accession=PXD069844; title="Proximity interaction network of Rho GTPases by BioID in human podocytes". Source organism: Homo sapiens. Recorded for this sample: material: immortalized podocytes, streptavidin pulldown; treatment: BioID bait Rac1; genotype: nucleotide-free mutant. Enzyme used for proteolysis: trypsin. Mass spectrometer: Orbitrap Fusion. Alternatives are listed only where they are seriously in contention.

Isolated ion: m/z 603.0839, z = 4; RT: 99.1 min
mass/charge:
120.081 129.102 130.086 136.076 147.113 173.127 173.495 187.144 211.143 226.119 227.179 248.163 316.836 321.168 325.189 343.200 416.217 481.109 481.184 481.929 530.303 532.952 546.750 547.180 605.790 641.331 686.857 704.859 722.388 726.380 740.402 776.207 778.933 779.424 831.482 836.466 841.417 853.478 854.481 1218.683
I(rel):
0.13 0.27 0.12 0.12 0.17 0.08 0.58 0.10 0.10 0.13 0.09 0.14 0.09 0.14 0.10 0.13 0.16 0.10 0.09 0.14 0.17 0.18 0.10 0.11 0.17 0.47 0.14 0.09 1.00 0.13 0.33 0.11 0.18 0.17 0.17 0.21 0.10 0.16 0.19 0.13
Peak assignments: y1 at 147.113, y2 at 248.163, y7 at 831.482, y12++ at 722.388, y12+++ at 481.929, y13++ at 778.933, b4 at 416.217, b6 at 641.331, b6++ at 321.168, b7 at 740.402, b8 at 853.478, y1-H2O at 129.102, y1-NH3 at 130.086, b8-NH3 at 836.466, int(PQ) at 226.119, int(LL) at 227.179, int(PQV) at 325.189
Peptide: KESAPQVLLPEEEKIIVEETK
Match probability: 90%
Alternative assignments: -
Calculated mass: 2408.3050 Da
Explained intensity: 54%
Backbone bonds with an ion: 8 of 20
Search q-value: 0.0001
Neutral mass: 2408.306 Da